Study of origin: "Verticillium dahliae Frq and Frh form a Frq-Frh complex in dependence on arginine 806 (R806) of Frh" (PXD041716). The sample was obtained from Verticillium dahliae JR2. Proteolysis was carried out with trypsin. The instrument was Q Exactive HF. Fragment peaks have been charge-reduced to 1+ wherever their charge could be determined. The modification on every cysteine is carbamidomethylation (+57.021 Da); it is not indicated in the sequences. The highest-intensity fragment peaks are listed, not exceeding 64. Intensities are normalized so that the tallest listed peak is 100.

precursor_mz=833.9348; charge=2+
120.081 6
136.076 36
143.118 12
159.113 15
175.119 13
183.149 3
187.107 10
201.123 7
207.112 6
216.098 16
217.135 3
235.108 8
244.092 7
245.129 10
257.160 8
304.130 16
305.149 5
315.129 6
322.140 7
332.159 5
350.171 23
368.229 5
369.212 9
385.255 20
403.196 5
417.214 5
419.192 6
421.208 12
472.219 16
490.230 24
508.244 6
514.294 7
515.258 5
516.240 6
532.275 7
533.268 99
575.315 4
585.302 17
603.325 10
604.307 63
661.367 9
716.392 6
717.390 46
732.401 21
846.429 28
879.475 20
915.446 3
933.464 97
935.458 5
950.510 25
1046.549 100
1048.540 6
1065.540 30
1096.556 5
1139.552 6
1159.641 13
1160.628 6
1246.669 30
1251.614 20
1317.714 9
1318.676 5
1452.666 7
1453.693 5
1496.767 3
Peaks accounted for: y1 +R at 175.119 | y5 at 533.268 | y6 +A at 604.307 | y7 +I at 717.390 | y8 +E at 846.429 | y9 +S at 933.464 | y10 +L at 1046.549 | y11 +I at 1159.641 | y12 +S at 1246.669 | y13 +A at 1317.714 | b2 +SV at 187.107 | b3 +Y at 350.171 | b4 +A at 421.208 | b5 +S at 508.244 | b13 at 1318.676 | y2-NH3 at 245.129 | y4-NH3 at 419.192 | y5-H2O at 515.258 | y5-NH3 at 516.240 | y9-H2O at 915.446 | b3-H2O at 332.159 | b4-H2O at 403.196 | b5-H2O at 490.230 | b6-H2O at 603.325 | b7-H2O at 716.392 | a2 at 159.113 | internal SI at 201.123 | internal YA-CO at 207.112 | internal YA at 235.108 | internal YAS-H2O at 304.130 | internal YAS at 322.140 | internal IAPS at 369.212 | Imm-Y at 136.076
Ranked matches: {"SVYASILSEIAPSSSR": "secure"}
Modified residues: none
Formula: C72H119N19O26
Theoretical neutral mass: 1665.8574 Da
Backbone bonds with an ion: 12 of 15
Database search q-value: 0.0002
Source protein: 3-hydroxyisobutyrate dehydrogenase (BJF96_g8398, A0A2J8FI88)
Location: 111-126
Species: Verticillium dahliae
Order not fixed by the main ion series: S1-V2, P12-S13